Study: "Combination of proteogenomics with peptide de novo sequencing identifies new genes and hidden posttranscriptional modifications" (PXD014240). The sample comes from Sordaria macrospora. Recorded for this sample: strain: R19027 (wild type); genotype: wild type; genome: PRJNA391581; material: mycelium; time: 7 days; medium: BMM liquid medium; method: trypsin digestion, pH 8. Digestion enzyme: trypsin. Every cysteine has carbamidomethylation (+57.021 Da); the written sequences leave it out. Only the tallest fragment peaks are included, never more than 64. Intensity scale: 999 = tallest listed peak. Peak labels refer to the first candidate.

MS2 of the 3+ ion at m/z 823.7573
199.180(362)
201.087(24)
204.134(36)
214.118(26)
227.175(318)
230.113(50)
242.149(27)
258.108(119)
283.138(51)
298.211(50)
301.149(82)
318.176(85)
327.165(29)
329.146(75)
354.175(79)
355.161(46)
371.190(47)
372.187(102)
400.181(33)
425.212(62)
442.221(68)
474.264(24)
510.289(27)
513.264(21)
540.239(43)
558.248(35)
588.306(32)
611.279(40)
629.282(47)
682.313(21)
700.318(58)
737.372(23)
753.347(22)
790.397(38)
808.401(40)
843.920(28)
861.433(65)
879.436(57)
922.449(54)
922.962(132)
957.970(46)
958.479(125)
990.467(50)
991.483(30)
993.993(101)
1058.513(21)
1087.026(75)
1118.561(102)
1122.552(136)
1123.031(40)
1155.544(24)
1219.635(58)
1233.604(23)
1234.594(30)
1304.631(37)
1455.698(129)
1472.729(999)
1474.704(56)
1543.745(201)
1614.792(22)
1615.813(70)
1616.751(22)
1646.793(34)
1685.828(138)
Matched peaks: y2+ +GK at 204.134, y3+ +N at 318.176, y5+ +GV at 474.264, y6+ +N at 588.306, y8+ +TT at 790.397, y9+ +A at 861.433, y10+ +E at 990.467, y11+ +K at 1118.561, y12+ +D at 1233.604, y13+ +A at 1304.631, y15+ +PA at 1472.729, y16+ +A at 1543.745, y17+ +A at 1614.792, y18+ +A at 1685.828, y20++ +SA at 922.449, y21++ +A at 957.970, b2+ +LL at 227.175, b3+ +A at 298.211, y3-NH3+ at 301.149, y15-NH3+ at 1455.698, a2+ at 199.180, internal-EA at 201.087, internal-VN at 214.118, internal-AAS at 230.113, internal-LAG at 242.149, internal-AGE at 258.108, internal-LAGE at 371.190, internal-TNGV at 372.187
Likeliest peptide: LLAGEAASAAAAPAADKEATTNGVNGK [secure, 99%]
Cleavages seen: 18 of 26; Protein match: PWWP domain-containing protein (SMACR_04341, A0A8S9A1I4); Residues whose order the peaks leave open: G4-A6, S8-A9, P13-A14, G23-V24, G26-K27